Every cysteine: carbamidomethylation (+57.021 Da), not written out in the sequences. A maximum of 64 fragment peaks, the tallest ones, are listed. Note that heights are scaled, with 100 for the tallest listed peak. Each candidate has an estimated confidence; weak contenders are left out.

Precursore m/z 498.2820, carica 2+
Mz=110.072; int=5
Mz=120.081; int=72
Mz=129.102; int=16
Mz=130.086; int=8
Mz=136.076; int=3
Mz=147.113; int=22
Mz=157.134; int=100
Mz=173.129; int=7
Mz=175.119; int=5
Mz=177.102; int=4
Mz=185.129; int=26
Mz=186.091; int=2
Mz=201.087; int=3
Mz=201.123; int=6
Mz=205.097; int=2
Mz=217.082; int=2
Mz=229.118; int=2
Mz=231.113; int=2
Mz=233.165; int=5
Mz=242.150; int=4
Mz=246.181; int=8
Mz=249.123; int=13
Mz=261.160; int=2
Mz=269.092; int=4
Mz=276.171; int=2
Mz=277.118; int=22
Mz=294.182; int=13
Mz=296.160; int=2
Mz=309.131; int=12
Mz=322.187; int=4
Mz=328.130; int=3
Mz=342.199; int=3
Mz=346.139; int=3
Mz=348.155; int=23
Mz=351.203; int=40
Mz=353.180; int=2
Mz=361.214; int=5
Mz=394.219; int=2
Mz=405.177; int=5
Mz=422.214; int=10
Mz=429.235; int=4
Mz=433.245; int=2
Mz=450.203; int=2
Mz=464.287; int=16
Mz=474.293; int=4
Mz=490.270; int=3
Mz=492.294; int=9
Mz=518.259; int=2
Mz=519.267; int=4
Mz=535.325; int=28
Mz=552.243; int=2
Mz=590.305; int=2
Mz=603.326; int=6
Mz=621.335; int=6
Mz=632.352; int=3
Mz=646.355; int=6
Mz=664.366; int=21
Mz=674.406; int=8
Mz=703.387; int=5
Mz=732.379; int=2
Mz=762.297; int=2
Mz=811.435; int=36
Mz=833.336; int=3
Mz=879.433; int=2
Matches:
1) ALFEAIGFK	0.99
Mods: none
Precursor mass error: +0.7 ppm
Intensity explained: 74%
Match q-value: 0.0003
Observed mass: 994.549 Da
Order not shown by the fragments: A1-L2
Marked peaks: immonium F 120.081, y1-H2O 129.102, y1-NH3 130.086, y1 147.113, a2 157.134, int(GF-CO) 177.102, b2 185.129, int(EA) 201.087, int(GF) 205.097, int(LF-CO) 233.165, int(AIG) 242.150, int(FE-CO) 249.123, int(LF) 261.160, y2-H2O 276.171, int(FE) 277.118, y2 294.182, int(FEA) 348.155, y3 351.203, y4 464.287, y5 535.325, y6-H2O 646.355, y6 664.366, y7 811.435

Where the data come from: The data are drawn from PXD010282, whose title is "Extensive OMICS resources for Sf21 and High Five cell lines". Species listed for the study: Spodoptera frugiperda and Trichoplusia ni. Recorded for this sample: strain: Sf21; material: cells; extract: tryptic peptides, high pH reversed-phase prefractionated; method: MaxQuant Andromeda peak list, HCD FTMS. Proteins were digested with trypsin. Processing: isotope clusters collapsed and converted to charge 1; other peaks left as measured.